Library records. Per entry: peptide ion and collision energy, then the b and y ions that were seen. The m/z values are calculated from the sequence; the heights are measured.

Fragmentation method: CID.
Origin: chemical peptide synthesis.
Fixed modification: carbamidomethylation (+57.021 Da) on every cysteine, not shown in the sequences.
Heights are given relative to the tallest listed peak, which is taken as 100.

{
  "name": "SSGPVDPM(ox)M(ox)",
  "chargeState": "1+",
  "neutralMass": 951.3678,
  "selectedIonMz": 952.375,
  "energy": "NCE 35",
  "mzs": [787.329,778.311,721.290,640.294,543.241,525.168,410.141,313.089],
  "intensities": [16,35,17,2,4,39,100,4],
  "ion": ["b8","y7","y6","b7","b6","y4","y3","y2"]
}

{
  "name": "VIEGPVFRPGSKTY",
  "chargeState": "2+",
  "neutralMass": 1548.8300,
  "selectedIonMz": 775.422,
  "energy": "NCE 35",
  "mzs": [1337.685,1267.716,1208.642,1151.621,1139.621,1054.568,1052.589,955.500,898.515,808.431,742.413,725.888,684.885,669.346,652.330,634.362,604.825,595.345,576.314,570.314,555.277,527.788,526.798,498.256,496.277,478.253,411.224,399.224,342.202,283.129],
  "intensities": [55,17,50,65,11,13,4,57,82,50,12,40,63,95,67,18,100,20,38,10,1,5,12,2,7,4,5,6,5,9],
  "ion": ["y12","b12","y11","y10","b11","y9","b10","y8","b8","y7","b7","y13(2+)","b13(2+)","y12(2+)","y6","b12(2+)","y11(2+)","b6","y10(2+)","b11(2+)","y5","y9(2+)","b10(2+)","y4","b5","y8(2+)","y3","b4","b3","y2"]
}

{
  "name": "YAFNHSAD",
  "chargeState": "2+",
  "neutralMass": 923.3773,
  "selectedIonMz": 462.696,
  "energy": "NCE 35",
  "mzs": [791.347,761.321,720.310,690.284,633.278,543.216,429.173,396.177,382.176,381.164,345.646,292.114,235.108,205.082,134.045],
  "intensities": [21,13,5,100,4,12,7,18,28,4,6,2,40,2,4],
  "ion": ["b7","y7","b6","y6","b5","y5","y4","b7(2+)","b3","y7(2+)","y6(2+)","y3","b2","y2","y1"]
}

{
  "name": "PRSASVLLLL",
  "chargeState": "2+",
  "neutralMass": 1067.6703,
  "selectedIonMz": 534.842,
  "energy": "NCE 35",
  "mzs": [937.583,824.499,711.415,471.354,469.295,412.753,412.230,356.211,245.186],
  "intensities": [5,16,2,12,100,14,3,3,8],
  "ion": ["b9","b8","b7","y4","b9(2+)","b8(2+)","b4","b7(2+)","y2"]
}

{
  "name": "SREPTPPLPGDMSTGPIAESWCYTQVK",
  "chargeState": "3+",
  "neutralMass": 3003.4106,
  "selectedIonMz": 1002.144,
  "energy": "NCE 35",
  "mzs": [1857.851,1726.811,1639.778,1538.731,1523.716,1481.709,1466.694,1429.660,1384.657,1381.146,1380.126,1365.647,1316.096,1278.615,1271.573,1265.573,1217.574,1200.535,1184.041,1147.574,1104.026,1071.493,1063.980,1032.547,1010.986,986.943,984.461,975.526,967.470,929.429,902.949,878.473,867.430,863.909,820.393,798.381,769.869,765.389,762.362,741.358,733.851,692.832,683.327,668.336,639.811,638.351,636.290,574.291,571.283,488.267,475.287,439.740,374.240,373.183],
  "intensities": [2,2,3,8,7,13,6,4,2,13,2,4,10,4,22,14,55,28,13,6,12,25,100,2,2,7,25,7,37,7,32,72,29,5,6,16,14,1,16,15,5,4,2,2,7,7,2,2,22,1,5,1,3,2],
  "ion": ["y16","y15","y14","y13","b15","y12","b14","b26(2+)","y11","y25(2+)","b25(2+)","b13","b24(2+)","b12","y10","b23(2+)","y22(2+)","y9","b22(2+)","b11","b21(2+)","y8","y19(2+)","b10","b20(2+)","y17(2+)","y7","b9","b19(2+)","y16(2+)","b18(2+)","b8","b17(2+)","y15(2+)","y14(2+)","y6","y13(2+)","b7","b15(2+)","y12(2+)","b14(2+)","y11(2+)","b13(2+)","b6","b12(2+)","y5","y10(2+)","b11(2+)","b5","b9(2+)","y4","b8(2+)","y3","b3"]
}